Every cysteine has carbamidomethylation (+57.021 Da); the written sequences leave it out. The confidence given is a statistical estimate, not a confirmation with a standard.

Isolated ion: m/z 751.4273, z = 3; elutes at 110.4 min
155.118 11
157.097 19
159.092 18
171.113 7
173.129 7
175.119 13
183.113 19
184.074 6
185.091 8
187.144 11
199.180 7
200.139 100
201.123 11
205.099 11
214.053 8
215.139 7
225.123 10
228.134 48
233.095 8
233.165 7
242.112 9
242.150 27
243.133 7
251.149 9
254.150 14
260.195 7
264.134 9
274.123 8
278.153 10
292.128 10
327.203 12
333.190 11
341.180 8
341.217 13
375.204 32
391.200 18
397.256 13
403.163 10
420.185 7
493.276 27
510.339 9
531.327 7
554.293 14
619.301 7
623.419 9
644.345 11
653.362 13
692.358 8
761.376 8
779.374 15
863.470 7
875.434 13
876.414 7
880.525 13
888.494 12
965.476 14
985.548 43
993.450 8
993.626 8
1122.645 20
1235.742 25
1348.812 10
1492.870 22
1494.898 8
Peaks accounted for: 260.195: y(2), 397.256: y(3), 510.339: y(4), 623.419: y(5), 880.525: y(7), 993.626: y(8), 1122.645: y(9), 1235.742: y(10), 1348.812: y(11), 1492.870: y(13), 228.134: b(2), 341.217: b(3), 200.139: a(2), 420.185: internal QYQ, 493.276: internal ELLH
Putative peptide: NIIQYQGSILELQELLHLK
ID confidence: firm, 99%
Not ruled out: none found
Molecular formula: C103H170N26O30
Monoisotopic mass: 2251.2576 Da
Error: +1.1 ppm
Intensity explained: 36%
Cleavages seen: 12 of 18
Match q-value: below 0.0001
Measured neutral mass: 2251.260 Da
Another precursor seems to contribute: ATVVCLISDFYPGSVNVVWK, charge 3, m/z 752.06; its peaks: 333.190: y(2), 531.327: y(4), 644.345: b(6), 888.494: y(8), 985.548: y(9)

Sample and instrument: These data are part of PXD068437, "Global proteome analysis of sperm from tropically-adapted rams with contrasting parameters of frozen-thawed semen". The sample under study is from Ovis aries. Label-free shotgun proteomics of sperm from tropically adapted hair rams classified as high or low semen freezability based on the loss of post-thaw motility. Each ram contributed two pooled sperm samples, from odd- and even-numbered collection days, each run in technical duplicate. The aim was to find proteins linked to sperm cryotolerance. Conditions of this sample: strain: hair sheep. The proteins underwent trypsin digestion. Mass spectrometer: Q Exactive Plus.